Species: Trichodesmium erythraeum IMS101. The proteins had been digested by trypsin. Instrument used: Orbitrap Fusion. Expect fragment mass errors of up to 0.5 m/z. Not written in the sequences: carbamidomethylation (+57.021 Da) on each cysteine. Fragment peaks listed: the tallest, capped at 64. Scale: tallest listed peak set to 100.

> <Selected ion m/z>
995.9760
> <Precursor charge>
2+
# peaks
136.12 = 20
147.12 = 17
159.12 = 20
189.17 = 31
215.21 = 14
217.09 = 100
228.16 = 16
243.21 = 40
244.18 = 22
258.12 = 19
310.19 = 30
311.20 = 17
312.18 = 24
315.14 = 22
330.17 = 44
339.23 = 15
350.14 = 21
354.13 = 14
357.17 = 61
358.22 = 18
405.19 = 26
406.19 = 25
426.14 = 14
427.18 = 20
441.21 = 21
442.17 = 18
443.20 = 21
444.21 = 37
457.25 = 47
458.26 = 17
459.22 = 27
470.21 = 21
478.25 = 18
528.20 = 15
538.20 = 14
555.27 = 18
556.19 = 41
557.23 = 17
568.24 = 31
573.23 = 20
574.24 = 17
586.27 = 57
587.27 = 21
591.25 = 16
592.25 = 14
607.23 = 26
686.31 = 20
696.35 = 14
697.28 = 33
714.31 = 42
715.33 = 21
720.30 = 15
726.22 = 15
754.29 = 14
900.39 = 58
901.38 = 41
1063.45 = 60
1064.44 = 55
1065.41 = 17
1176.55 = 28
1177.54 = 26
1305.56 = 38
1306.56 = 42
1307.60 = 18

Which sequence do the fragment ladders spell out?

Converting the precursor at m/z 995.9760 (2+) to neutral mass gives 1989.937 Da.

With water plus a proton (19.018) as the starting point, the y ladder from the C-terminus reads:
y1 147.12: +128.10 = K/Q
y2 310.19: +163.07 = Y
y3 457.25: +147.06 = F
y4 586.27: +129.02 = E
y5 714.31: +128.04 = K/Q
y6 900.39: +186.08 = W
y7 1063.45: +163.06 = Y
y8 1176.55: +113.10 = L/I
y9 1305.56: +129.01 = E
From the last y ion to the intact peptide (MH+): 685.38 = a gap that this step does not resolve

Series: b; read from: N-terminus; start: a proton (1.007):
b2 217.09: +216.08 = a gap that fits D + T, or E + S (order open)
b3 330.17: +113.08 = L/I
b4 459.22: +129.05 = E
b5 573.23: +114.01 = N
b6 686.31: +113.08 = L/I

That gives [216.08 Da]LENLELYW(K/Q)EFY(K/Q); these steps do not settle the rest. I and L are not distinguished.

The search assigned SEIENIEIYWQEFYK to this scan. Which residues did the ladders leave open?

216.08: SE, 216.075 by calculation
Peptide mass: 1989.936 Da (calculated).

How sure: 99%
Fragment assignments: 136.12 is imm(Y), 147.12 is y1+, 159.12 is imm(W), 189.17 is a2+, 217.09 is b2+, 310.19 is y2+, 312.18 is b3-H2O+, 330.17 is b3+, 441.21 is b4-H2O+, 457.25 is y3+, 458.26 is y3+ isotope, 459.22 is b4+, 555.27 is b5-H2O+, 556.19 is b5-NH3+, 557.23 is b5-NH3+ isotope, 568.24 is y4-H2O+, 573.23 is b5+, 586.27 is y4+, 587.27 is y4+ isotope, 686.31 is b6+, 696.35 is y5-H2O+, 697.28 is y5-NH3+, 714.31 is y5+, 715.33 is y5+ isotope, 900.39 is y6+, 901.38 is y6+ isotope, 1063.45 is y7+, 1176.55 is y8+, 1177.54 is y8+ isotope, 1305.56 is y9+